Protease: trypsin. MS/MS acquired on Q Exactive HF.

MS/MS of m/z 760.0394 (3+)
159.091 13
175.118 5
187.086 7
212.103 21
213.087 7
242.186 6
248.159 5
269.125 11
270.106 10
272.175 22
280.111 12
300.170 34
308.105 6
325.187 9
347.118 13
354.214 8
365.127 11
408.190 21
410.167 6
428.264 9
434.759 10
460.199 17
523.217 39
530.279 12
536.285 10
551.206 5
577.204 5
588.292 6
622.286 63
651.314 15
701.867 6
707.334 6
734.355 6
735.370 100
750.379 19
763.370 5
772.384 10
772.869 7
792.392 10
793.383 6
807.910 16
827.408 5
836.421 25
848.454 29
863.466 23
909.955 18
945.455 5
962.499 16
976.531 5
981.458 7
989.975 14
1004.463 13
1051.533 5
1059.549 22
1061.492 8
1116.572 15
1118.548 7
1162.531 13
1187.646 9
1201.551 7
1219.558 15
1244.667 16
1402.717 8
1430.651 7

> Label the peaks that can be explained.
m/z 159.091: imm(W)
m/z 212.103: int. PN
m/z 213.087: int. PD
m/z 242.186: b2
m/z 248.159: y2
m/z 269.125: int. GPN
m/z 270.106: int. GPD
m/z 272.175: int. IW-CO
m/z 280.111: int. C[+57.0215]F-CO
m/z 300.170: int. IW
m/z 308.105: int. C[+57.0215]F
m/z 325.187: int. PNI
m/z 347.118: int. WC[+57.0215]
m/z 365.127: int. C[+57.0215]FG
m/z 408.190: y3
m/z 428.264: b3
m/z 460.199: int. IWC[+57.0215]
m/z 523.217: y4
m/z 530.279: y9++
m/z 551.206: int. WC[+57.0215]FG
m/z 588.292: b4
m/z 622.286: y5
m/z 735.370: b5
m/z 763.370: b14-H2O++
m/z 792.392: b6
m/z 848.454: y7
m/z 962.499: y8
m/z 1004.463: b8
m/z 1059.549: y9
m/z 1061.492: b9
m/z 1116.572: y10
m/z 1162.531: b10
m/z 1201.551: b11-H2O
m/z 1219.558: b11
m/z 1430.651: b13

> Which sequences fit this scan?
KIWC[+57.0215]FGPDGTGPNILVDC[+57.0215]TK, near certain